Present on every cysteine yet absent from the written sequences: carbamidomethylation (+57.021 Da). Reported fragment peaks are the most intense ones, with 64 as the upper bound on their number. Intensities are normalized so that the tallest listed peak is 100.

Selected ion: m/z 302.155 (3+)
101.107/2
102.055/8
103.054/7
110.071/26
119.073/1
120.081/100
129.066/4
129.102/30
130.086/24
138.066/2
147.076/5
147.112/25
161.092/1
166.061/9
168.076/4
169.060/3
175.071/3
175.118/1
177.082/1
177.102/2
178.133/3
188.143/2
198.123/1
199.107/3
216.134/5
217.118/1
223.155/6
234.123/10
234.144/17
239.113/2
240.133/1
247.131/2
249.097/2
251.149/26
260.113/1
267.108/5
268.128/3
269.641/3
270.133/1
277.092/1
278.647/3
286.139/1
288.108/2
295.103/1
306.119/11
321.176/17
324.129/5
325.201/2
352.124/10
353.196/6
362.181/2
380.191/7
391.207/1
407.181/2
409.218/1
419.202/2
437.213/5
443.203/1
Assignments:
101.107 → immonium K
102.055 → immonium E
110.071 → immonium H
120.081 → immonium F
129.102 → y1-H2O
130.086 → y1-NH3
147.076 → SS-CO internal
147.112 → y1
161.092 → y3++
175.071 → SS internal
216.134 → y2-H2O
217.118 → y2-NH3
223.155 → a2
234.144 → y2
239.113 → HE-CO internal
249.097 → HE-H2O internal
251.149 → b2
267.108 → HE internal
306.119 → HEG-H2O internal
321.176 → y3
324.129 → HEG internal
362.181 → b3-H2O
380.191 → b3
409.218 → a4
419.202 → b4-H2O
437.213 → b4
Possible identities:
1. LHEGFSSK, 99%
Theoretical neutral mass: 903.4450 Da
Cleavages seen: 6 of 7
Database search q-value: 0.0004
Protein: Coagulation factor XII (F12, D3ZTE0)
Position in protein: 430-437
Protein's organism: Rattus norvegicus

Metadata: Derived from Rattus norvegicus. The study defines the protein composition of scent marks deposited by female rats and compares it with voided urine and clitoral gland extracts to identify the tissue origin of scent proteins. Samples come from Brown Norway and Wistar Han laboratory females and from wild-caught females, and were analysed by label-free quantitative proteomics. Conditions of this sample: method: nanoLC-MS/MS, data-dependent acquisition, label-free. Cleaved with trypsin.